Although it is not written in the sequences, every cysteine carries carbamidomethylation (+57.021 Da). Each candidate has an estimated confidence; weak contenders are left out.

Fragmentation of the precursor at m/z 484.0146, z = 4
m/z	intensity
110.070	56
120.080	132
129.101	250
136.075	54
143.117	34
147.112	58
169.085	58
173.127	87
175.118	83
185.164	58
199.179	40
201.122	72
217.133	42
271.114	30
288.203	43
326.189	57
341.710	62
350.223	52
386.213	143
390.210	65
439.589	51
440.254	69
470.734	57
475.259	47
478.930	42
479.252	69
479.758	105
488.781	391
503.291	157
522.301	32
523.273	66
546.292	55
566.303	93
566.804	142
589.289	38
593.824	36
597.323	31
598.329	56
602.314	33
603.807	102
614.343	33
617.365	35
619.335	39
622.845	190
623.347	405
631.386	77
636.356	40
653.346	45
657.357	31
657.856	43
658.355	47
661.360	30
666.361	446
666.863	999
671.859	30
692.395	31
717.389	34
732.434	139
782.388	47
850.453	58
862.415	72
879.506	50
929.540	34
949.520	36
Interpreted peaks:
175.118 y1
390.210 y3
503.291 y4
631.386 y5
732.434 y6
879.506 y7
440.254 y7++
488.781 y8++
326.189 y8+++
546.292 y9++
603.807 y10++
782.388 y13++
602.314 y15+++
614.343 b5
479.252 b8++
597.323 b5-NH3
470.734 b8-NH3++
479.758 parent-NH3++++
120.080 immonium F
Candidate: KIKDEIDDPFTKINTR (confidence 99%)
Modified residues: none; Bonds covered: 12 of 15; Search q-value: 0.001; Protein's organism: Saccharomyces cerevisiae; Precursor neutral mass: 1932.029 Da; Residues whose order the peaks leave open: I2-K3, D4-E5, N14-T15

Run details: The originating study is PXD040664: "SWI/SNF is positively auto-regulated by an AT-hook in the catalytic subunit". In terms of species, the sample is from Saccharomyces cerevisiae. The study examines how the AT-hook in the catalytic subunit Snf2 regulates yeast SWI/SNF chromatin remodeling activity. Here, purified yeast SWI/SNF bound to nucleosomes was chemically crosslinked and analysed by crosslinking mass spectrometry to map contacts of the AT-hook with the SnAC and ATPase domains and with histones. Conditions of this sample: material: purified SWI/SNF complex bound to nucleosomes; treatment: BS3 crosslinking; dose: 115 uM BS3; time: 2 h crosslinking. Digestion protease: trypsin. The spectra come from LTQ Orbitrap Elite, and fragmentation was by HCD.